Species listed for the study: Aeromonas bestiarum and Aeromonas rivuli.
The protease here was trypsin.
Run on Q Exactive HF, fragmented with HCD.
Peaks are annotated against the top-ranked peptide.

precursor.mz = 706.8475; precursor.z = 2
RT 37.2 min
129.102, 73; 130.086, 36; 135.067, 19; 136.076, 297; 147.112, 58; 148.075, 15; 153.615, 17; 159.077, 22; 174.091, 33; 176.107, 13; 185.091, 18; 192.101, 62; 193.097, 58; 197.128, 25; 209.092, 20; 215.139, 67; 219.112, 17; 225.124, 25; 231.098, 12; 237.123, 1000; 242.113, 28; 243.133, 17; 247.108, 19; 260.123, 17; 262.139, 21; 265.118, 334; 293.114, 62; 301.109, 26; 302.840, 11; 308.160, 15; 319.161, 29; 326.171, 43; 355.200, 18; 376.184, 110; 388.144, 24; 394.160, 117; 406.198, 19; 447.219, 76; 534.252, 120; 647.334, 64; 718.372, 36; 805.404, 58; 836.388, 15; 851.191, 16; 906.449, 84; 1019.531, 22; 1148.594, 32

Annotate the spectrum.
a2 237.123, b2 265.118, imm(Y) 136.076, y6 534.252, b3 394.160, y4 376.184, y10 906.449, y5 447.219, y1-18 129.102, internal-LT 215.139, y7 647.334, internal-YE 293.114, y9 805.404, y1 147.112, y8 718.372, y1-17 130.086, y3 319.161, internal-TSA-18 242.113, internal-LT-18 197.128, internal-EL-18 225.124, internal-SA 159.077, y11 1019.531, y2 262.139, b2-18 247.108, internal-YEL 406.198, internal-TSA 260.123, internal-EL 243.133

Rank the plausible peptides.
TYELTSAISAGGDK
ID confidence: 99%

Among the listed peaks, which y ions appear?
y1, y2, y3, y4, y5, y6, y7, y8, y9, y10 and y11.